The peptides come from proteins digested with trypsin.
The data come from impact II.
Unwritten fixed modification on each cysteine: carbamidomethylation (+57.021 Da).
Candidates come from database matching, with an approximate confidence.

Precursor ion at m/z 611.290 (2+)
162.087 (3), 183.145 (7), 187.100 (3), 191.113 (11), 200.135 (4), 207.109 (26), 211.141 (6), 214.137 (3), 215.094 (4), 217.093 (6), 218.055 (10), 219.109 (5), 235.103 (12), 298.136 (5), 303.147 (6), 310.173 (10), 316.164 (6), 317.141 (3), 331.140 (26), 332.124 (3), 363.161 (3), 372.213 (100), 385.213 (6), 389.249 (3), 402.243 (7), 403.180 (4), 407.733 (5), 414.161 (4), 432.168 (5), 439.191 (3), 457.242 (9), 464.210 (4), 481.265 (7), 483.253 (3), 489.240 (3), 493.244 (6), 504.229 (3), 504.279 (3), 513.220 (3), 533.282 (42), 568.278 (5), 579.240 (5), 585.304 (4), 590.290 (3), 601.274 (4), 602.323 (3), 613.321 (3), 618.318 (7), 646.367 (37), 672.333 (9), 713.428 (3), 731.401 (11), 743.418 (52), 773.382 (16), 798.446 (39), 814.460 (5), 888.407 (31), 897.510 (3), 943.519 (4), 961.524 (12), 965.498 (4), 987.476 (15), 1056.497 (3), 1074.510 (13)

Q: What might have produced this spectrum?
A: FSVDTSQFYK [99%]

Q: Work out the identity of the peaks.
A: 888.407 -> y7, 207.109 -> a2, 773.382 -> y6, 987.476 -> y8, 1074.510 -> y9, 235.103 -> b2, 310.173 -> y2, 457.242 -> y3, 672.333 -> y5, 316.164 -> b3-18, 568.278 -> y4-17, 432.168 -> int DTSQ, 585.304 -> y4, 464.210 -> int TSQF, 403.180 -> int SVDT, 1056.497 -> y9-18

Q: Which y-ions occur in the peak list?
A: y2, y3, y4, y5, y6, y7, y8 and y9.

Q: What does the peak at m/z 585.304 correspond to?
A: Ion: y4. m/z: 585.304. Corresponds to the last 4 residues (QFYK), charge 1+.